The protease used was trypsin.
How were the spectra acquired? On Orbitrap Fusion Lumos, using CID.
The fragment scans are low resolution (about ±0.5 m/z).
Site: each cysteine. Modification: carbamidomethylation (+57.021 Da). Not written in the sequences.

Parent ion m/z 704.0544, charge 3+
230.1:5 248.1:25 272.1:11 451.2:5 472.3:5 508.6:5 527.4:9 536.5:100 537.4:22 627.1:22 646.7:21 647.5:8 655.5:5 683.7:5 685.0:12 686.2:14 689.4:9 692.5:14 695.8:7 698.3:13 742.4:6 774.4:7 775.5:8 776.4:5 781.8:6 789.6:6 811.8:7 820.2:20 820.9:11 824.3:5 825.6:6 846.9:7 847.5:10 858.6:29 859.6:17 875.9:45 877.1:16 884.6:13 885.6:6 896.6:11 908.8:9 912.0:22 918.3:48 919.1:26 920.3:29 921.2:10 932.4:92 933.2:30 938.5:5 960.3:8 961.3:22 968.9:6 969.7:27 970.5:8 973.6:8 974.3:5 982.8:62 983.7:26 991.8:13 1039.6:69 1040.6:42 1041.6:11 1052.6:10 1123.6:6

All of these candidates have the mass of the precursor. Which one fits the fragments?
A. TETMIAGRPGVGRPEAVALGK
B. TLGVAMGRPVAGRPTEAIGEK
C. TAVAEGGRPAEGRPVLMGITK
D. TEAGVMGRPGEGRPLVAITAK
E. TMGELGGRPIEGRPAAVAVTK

Best fit: C

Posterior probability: 99%
Assigned peaks: 230.1: y(2)-H2O | 248.1: y(2) | 272.1: b(3) | 472.3: b(5) | 527.4: y(10)-H2O++ | 536.5: y(10)++ | 627.1: b(13)++ | 685.0: y(13)++ | 698.3: p-H2O+++ | 742.4: b(8) | 781.8: b(16)++ | 820.2: y(16)++ | 846.9: b(17)++ | 858.6: y(8) | 859.6: y(8) isotope | 875.9: b(18)++ | 884.6: y(17)++ | 920.3: y(18)++ | 932.4: b(19)++ | 969.7: y(19)++ | 973.6: b(20)-H2O++ | 982.8: b(20)++ | 1039.6: b(11) | 1040.6: b(11) isotope